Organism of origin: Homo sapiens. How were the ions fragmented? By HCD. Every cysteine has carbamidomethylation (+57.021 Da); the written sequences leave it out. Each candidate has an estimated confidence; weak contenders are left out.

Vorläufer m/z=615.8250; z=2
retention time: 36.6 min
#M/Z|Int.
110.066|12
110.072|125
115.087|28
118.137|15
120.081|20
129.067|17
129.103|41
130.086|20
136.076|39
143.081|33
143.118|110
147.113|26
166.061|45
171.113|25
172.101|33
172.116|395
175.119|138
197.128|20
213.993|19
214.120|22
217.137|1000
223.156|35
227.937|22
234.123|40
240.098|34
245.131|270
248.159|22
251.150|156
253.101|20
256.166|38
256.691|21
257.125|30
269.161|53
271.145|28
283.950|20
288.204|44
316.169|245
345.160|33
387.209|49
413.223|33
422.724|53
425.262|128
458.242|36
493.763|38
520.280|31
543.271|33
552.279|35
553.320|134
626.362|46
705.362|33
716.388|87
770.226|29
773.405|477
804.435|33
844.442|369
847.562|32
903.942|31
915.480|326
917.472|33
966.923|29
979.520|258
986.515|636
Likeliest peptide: MIAAAGYQHIR
Chance of being right: 99%
Modified residues: none
Monoisotopic mass: 1229.6339 Da
Precursor error: +1.2 ppm
Share of listed intensity explained: 72%
Bonds covered: 9 of 10
Species: Homo sapiens
Residues the ladder does not order: M1-I2
Ions assigned: a2 = 217.137 | y9 = 986.515 | y6 = 773.405 | y7 = 844.442 | y8 = 915.480 | b2 = 245.131 | b3 = 316.169 | int. HI = 251.150 | y1 = 175.119 | y4 = 553.320 | y3 = 425.262 | immonium H = 110.072 | y5 = 716.388 | y7++ = 422.724 | b4 = 387.209 | y2 = 288.204 | immonium Y = 136.076 | int. IAA = 256.166 | y9++ = 493.763 | b5 = 458.242 | int. HI-CO = 223.156 | int. AA = 143.081 | int. AA-CO = 115.087 | int. AAA = 214.120 | int. AG = 129.067